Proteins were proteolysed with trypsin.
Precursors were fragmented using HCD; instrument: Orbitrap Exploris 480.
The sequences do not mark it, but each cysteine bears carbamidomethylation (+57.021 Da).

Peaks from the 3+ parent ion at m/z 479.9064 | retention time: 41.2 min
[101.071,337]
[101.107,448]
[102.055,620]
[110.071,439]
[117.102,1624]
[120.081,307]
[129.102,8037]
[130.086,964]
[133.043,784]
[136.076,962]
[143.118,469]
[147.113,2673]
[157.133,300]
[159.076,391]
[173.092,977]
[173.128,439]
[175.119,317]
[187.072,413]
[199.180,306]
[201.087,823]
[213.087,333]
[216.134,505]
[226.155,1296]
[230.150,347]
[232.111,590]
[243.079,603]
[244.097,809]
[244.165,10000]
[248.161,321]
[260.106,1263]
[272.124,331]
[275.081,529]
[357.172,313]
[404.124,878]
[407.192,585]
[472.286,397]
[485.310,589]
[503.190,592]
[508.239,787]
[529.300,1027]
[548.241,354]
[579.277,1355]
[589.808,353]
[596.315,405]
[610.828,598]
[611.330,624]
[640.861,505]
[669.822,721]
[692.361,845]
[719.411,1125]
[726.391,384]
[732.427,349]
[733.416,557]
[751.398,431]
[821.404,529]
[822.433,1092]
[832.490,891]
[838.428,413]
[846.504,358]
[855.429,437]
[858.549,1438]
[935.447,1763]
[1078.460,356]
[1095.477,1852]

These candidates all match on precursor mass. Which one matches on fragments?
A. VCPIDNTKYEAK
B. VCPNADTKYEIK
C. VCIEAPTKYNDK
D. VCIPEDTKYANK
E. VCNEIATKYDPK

Choice E (VCNEIATKYDPK).

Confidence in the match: 0.99
Ions assigned: 101.107 [immonium K], 102.055 [immonium E], 129.102 [y1-H2O], 130.086 [y1-NH3], 133.043 [immonium C(cam)], 136.076 [immonium Y], 147.113 [y1], 226.155 [y2-H2O], 232.111 [a2], 244.165 [y2], 260.106 [b2], 404.124 [int(CNE)], 407.192 [int(KYD)], 503.190 [b4], 508.239 [int(TKYD)], 589.808 [y10^2], 669.822 [y11^2], 751.398 [y6], 822.433 [y7]